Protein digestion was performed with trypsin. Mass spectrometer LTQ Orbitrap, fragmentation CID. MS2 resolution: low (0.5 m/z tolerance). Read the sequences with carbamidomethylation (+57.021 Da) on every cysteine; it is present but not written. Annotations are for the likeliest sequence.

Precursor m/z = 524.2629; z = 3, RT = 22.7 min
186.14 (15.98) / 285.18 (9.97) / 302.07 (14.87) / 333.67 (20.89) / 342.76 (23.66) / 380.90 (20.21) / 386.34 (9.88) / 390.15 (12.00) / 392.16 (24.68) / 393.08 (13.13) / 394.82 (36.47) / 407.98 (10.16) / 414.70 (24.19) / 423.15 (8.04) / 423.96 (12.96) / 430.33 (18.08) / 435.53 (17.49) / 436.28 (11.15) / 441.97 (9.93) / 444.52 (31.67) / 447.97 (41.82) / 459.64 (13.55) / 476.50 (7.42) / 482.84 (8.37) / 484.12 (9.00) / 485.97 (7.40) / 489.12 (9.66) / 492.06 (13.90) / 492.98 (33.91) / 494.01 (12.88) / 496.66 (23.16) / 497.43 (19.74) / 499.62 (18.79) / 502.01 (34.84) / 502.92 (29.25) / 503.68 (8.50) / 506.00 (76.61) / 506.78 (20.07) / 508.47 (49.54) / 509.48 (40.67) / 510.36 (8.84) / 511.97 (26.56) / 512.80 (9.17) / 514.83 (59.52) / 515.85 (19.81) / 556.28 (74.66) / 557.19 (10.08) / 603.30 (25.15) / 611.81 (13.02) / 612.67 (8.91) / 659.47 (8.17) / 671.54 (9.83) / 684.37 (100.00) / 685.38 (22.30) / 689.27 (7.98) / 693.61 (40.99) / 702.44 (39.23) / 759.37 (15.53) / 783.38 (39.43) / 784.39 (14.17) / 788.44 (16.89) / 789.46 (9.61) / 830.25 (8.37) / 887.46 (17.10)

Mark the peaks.
- y4, 556.28
- y5 +Q, 684.37
- y6 +V, 783.38
- y6^2, 392.16
- y7^2 +V, 441.97
- y10^2 +PNE, 611.81
- y11^2 +Y, 693.61
- b2 +GK, 186.14
- b6, 689.27
- b7 +V, 788.44
- b7^2, 394.82
- b8 +V, 887.46
- b8^2, 444.52
- b9^2 +Q, 508.47
- y4 M+1, 557.19
- y5 M+1, 685.38
- y6 M+1, 784.39
- b7 M+1, 789.46

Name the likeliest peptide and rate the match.
GKYPNEVVQYM(ox)AR
Probability: 99%
Other candidates: none in contention

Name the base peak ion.
The ion y5 gives the peak at m/z 684.37; it corresponds to the last 5 residues (QYMAR), charge 1+.

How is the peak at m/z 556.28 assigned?
At m/z 556.28 the ion is y4, which denotes the last 4 residues (YMAR), charge 1+.

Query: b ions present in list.
b2, b6, b7, b8 and b9.

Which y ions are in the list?
y4, y5, y6, y7, y10 and y11.